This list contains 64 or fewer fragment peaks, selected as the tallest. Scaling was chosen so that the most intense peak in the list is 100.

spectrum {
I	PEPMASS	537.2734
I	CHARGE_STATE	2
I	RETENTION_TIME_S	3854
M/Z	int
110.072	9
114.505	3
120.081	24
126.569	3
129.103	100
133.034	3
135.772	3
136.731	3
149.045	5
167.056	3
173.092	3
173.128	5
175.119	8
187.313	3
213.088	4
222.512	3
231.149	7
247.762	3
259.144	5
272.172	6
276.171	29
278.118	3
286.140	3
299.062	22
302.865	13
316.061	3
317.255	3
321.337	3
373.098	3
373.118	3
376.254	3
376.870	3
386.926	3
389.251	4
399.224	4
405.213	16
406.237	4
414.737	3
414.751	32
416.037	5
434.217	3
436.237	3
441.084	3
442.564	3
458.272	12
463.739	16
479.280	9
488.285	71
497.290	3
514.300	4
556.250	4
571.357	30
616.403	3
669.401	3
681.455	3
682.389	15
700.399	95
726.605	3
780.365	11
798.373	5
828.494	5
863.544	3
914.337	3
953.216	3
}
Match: FKELS(ph)TLR
Conf.: highly likely, 90%
Modifications: phosphorylation on S5
Chemical formula: C45H77N12O16P
Share of listed intensity explained: 54%
Peaks accounted for:
120.08 F immonium
175.12 y1
259.14 b2-NH3
276.17 b2
389.25 y3
405.21 b3
414.75 y7-H3PO4 2+
458.27 y4-H3PO4
463.74 y7 2+
488.29 precursor-H3PO4 2+
556.25 y4
571.36 y5-H3PO4
700.40 y6-H3PO4
780.37 y6-H2O
798.37 y6
828.49 y7-H3PO4

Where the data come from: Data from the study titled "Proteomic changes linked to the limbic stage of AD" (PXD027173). Species: Homo sapiens. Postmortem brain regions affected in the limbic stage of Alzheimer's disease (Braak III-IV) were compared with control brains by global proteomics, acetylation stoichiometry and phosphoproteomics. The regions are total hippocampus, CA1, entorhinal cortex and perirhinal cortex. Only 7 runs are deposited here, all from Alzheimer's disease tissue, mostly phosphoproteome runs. Sample details: material: brain tissue, entorhinal cortex; clinical group: Alzheimer's disease (Braak stage III-IV); extract: Fe(III)-IMAC phosphopeptide enrichment. The peptides come from proteins digested with trypsin. Fragmentation was carried out by HCD, with Q Exactive HF as the instrument.